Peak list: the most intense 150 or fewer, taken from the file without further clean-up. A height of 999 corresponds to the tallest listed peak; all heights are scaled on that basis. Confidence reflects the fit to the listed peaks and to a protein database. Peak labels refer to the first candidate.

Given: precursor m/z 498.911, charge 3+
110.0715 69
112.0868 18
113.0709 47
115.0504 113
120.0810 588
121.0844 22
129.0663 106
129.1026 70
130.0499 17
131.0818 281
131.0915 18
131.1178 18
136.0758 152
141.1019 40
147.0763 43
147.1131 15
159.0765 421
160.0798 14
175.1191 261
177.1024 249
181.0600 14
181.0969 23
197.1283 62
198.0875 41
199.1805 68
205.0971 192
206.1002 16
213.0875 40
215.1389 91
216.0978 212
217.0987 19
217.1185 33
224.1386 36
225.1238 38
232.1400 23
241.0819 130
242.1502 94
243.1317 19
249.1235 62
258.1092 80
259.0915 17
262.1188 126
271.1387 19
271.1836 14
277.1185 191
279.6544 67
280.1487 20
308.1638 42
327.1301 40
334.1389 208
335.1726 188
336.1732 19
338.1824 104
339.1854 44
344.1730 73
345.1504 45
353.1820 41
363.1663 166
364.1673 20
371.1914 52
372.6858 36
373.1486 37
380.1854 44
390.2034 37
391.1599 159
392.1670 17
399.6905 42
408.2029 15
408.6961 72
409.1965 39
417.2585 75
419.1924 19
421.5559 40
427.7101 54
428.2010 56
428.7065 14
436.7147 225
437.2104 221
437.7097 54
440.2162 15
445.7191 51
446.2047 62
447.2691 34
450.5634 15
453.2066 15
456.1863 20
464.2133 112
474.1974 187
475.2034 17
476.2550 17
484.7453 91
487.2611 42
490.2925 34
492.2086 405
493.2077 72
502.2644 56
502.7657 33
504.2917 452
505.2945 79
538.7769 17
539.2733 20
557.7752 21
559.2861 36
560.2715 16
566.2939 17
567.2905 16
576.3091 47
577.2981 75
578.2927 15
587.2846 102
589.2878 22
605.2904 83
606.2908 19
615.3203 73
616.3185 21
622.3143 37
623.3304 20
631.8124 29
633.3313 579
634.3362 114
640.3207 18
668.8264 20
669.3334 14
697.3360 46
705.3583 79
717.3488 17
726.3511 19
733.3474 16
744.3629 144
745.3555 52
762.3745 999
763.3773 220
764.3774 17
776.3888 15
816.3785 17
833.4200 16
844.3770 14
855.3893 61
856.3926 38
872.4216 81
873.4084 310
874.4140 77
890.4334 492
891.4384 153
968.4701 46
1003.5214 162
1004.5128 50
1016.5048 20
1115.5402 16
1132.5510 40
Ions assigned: y5 = 762.37, imm(F) = 120.08, y4 = 633.33, y6 = 890.43, y3 = 504.29, b2 = 159.08, b5 = 492.21, y6-NH3 = 873.41, a2 = 131.08, y1 = 175.12, internal-GF-CO = 177.10, y6-H2O^2 = 436.71, y6-NH3^2 = 437.21, y5 isotope = 763.38, b3 = 216.10, internal-GFE = 334.14, internal-GF = 205.10, internal-FE = 277.12, a4 = 335.17, b5-H2O = 474.20, b4 = 363.17, y7 = 1003.52, internal-GGFE = 391.16, y6 isotope = 891.44, y5-H2O = 744.36, internal-EE-H2O = 241.08, internal-GGF = 262.12, y4 isotope = 634.34, internal-GG = 115.05, a5 = 464.21, b6-H2O = 587.28, internal-IQ = 242.15, internal-EI-CO = 215.14, b6 = 605.29, y6-H2O = 872.42, internal-QE = 258.11, a7 = 705.36, y3 isotope = 505.29, y6-NH3 isotope = 874.41, y2 = 417.26, a6 = 577.30, y4-H2O = 615.32, b5 isotope = 493.21, internal-FE-CO = 249.12, y7^2 = 502.26, y6-NH3^2 isotope = 437.71, y5-NH3 = 745.36, internal-EIQ = 371.19, y6^2 = 445.72, y11^2 = 697.34, b4-H2O = 345.15, y3-NH3 = 487.26, y4-H2O^2 = 308.16, internal-EIQ-H2O = 353.18, b3-H2O = 198.09, y8 = 1132.55, internal-EI-H2O = 225.12, internal-FEI = 390.20, y5-H2O^2 = 372.69, y7^2 isotope = 502.77, y9-NH3^2 = 631.81, imm(F) isotope = 121.08, y4-H2O isotope = 616.32, y8-H2O^2 = 557.78, y10^2 = 668.83, b4 isotope = 364.17, b3 isotope = 217.10, internal-EI = 243.13, a4 isotope = 336.17, b6 isotope = 606.29, y9^2 = 640.32, imm(R-NH3) = 112.09, internal-GGFE isotope = 392.17, internal-EE = 259.09, y5 2nd isotope = 764.38, b5-H2O isotope = 475.20, b7 = 733.35, y8-NH3 = 1115.54, internal-GF isotope = 206.10, y10^2 isotope = 669.33, b2 isotope = 160.08, b8-H2O = 844.38
ID: TGGFEIQEESK[GG]R - confident, 99%
PTMs: a diglycine remnant of ubiquitin on K11 | Elemental formula: C62H99N19O24 | Share of listed intensity explained: 80% | Cleavages seen: 11 of 11 | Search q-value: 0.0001 | Source protein: Protein mono-ADP-ribosyltransferase PARP9 (Parp9, Q8CAS9) | Species: Mus musculus | Order taken from the database: none

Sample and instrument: The sample comes from Mus musculus. Conditions of this sample: material: macrophages; treatment: vehicle (PBS); extract: K-ε-GG ubiquitin remnant peptide enrichment. The proteins had been digested by trypsin. Instrument = Q Exactive; fragmentation = HCD.